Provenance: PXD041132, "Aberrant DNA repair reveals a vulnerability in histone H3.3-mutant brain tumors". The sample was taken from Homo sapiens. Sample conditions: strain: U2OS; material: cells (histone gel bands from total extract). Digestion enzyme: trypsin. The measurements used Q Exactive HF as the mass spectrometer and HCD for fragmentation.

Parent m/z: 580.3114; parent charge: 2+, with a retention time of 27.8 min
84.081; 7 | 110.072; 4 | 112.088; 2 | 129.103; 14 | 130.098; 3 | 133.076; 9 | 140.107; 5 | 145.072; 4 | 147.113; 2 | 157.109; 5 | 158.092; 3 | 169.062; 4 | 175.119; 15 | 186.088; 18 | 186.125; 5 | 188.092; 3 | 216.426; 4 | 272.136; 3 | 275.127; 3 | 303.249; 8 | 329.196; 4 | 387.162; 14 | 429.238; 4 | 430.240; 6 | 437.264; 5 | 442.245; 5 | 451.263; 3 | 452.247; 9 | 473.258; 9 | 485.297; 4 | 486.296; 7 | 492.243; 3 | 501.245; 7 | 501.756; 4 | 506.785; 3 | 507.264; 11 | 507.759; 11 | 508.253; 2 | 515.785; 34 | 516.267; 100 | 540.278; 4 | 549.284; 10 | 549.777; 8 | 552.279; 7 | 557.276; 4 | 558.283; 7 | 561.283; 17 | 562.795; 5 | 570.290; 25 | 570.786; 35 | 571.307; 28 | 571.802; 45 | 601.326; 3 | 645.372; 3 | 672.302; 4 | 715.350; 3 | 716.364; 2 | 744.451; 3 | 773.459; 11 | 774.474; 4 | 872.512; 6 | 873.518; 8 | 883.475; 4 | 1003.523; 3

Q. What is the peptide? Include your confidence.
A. RDDGLSAAARK
Probability correct: 0.98
Other possibilities: nothing close

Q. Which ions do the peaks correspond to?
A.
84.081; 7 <immonium K-NH3> | 110.072; 4 <unassigned> | 112.088; 2 <immonium R-NH3> | 129.103; 14 <y1-H2O> | 130.098; 3 <unassigned> | 133.076; 9 <unassigned> | 140.107; 5 <unassigned> | 145.072; 4 <unassigned> | 147.113; 2 <y1> | 157.109; 5 <unassigned> | 158.092; 3 <unassigned> | 169.062; 4 <unassigned> | 175.119; 15 <unassigned> | 186.088; 18 <unassigned> | 186.125; 5 <unassigned> | 188.092; 3 <unassigned> | 216.426; 4 <unassigned> | 272.136; 3 <b2> | 275.127; 3 <unassigned> | 303.249; 8 <unassigned> | 329.196; 4 <unassigned> | 387.162; 14 <b3> | 429.238; 4 <unassigned> | 430.240; 6 <unassigned> | 437.264; 5 <unassigned> | 442.245; 5 <unassigned> | 451.263; 3 <unassigned> | 452.247; 9 <unassigned> | 473.258; 9 <unassigned> | 485.297; 4 <unassigned> | 486.296; 7 <unassigned> | 492.243; 3 <unassigned> | 501.245; 7 <unassigned> | 501.756; 4 <unassigned> | 506.785; 3 <unassigned> | 507.264; 11 <b10^2> | 507.759; 11 <unassigned> | 508.253; 2 <unassigned> | 515.785; 34 <unassigned> | 516.267; 100 <unassigned> | 540.278; 4 <unassigned> | 549.284; 10 <unassigned> | 549.777; 8 <unassigned> | 552.279; 7 <unassigned> | 557.276; 4 <b5> | 558.283; 7 <unassigned> | 561.283; 17 <unassigned> | 562.795; 5 <unassigned> | 570.290; 25 <unassigned> | 570.786; 35 <unassigned> | 571.307; 28 <precursor-H2O^2> | 571.802; 45 <precursor-NH3^2> | 601.326; 3 <unassigned> | 645.372; 3 <unassigned> | 672.302; 4 <unassigned> | 715.350; 3 <b7> | 716.364; 2 <unassigned> | 744.451; 3 <unassigned> | 773.459; 11 <y8> | 774.474; 4 <unassigned> | 872.512; 6 <unassigned> | 873.518; 8 <unassigned> | 883.475; 4 <unassigned> | 1003.523; 3 <y10>

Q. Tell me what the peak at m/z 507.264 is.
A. Ion b10^2 is the peak at m/z 507.264: the first 10 residues (RDDGLSAAAR), charge 2+.

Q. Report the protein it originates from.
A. Small EDRK-rich factor 2 (SERF2, P84101), residues 27 to 37.

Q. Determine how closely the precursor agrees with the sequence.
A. A theoretical m/z of 580.3125 puts the error at -2.0 ppm.

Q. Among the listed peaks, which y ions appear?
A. y1, y8 and y10.